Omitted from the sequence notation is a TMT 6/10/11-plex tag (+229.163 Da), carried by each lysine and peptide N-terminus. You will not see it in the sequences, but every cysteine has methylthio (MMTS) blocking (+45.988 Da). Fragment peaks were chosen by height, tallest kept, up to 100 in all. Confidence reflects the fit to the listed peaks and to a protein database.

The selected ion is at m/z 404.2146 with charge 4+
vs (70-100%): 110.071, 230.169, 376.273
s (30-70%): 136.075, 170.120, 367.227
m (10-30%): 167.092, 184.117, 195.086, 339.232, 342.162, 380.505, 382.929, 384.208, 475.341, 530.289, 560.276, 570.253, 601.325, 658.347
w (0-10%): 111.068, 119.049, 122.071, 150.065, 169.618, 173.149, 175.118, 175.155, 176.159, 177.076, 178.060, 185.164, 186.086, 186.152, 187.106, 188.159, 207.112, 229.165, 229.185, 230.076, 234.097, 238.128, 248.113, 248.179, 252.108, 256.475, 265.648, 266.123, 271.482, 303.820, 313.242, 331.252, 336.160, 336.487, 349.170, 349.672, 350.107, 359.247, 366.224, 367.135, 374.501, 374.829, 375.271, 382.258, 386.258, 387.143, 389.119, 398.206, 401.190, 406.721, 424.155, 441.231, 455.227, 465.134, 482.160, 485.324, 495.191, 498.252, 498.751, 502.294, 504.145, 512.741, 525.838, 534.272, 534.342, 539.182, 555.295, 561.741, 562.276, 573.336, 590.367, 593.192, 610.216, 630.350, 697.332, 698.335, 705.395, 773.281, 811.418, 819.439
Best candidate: HYAGHNDDVK (99%)
Formula: C65[13C]8H110N18[15N]2O21
Monoisotopic mass: 1612.8363 Da
Precursor error: -4.4 ppm
Share of listed intensity explained: 71%
Cleavages seen: 9 of 9
Order not fixed by the main ion series: none
Annotation: 110.071 -> imm(H), 136.075 -> imm(Y), 167.092 -> internal GH-CO, 184.117 -> b(1)^2, 195.086 -> internal GH, 230.076 -> internal ND, 230.169 -> cleaved tag, 252.108 -> internal HN, 265.648 -> b(2)^2, 266.123 -> internal AGH, 303.820 -> b(6)^3, 339.232 -> a(1), 342.162 -> b(7)^3, 359.247 -> y(1)-NH3, 367.135 -> internal HND, 367.227 -> b(1), 376.273 -> y(1), 380.505 -> b(8)^3, 398.206 -> b(5)^2, 424.155 -> internal GHND, 455.227 -> b(6)^2, 475.341 -> y(2), 482.160 -> internal HNDD, 498.252 -> y(7)-H2O^2, 498.751 -> y(7)-NH3^2, 502.294 -> a(2), 512.741 -> b(7)^2, 530.289 -> b(2), 534.272 -> y(8)-NH3^2, 561.741 -> b(8)-NH3^2, 570.253 -> b(8)^2, 573.336 -> a(3), 590.367 -> y(3), 601.325 -> b(3), 630.350 -> a(4), 658.347 -> b(4), 705.395 -> y(4), 819.439 -> y(5)

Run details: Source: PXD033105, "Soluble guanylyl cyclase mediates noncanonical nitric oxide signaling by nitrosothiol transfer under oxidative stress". The study covers Mus musculus and Rattus norvegicus. Protease for the digest: trypsin. MS used: Q Exactive HF.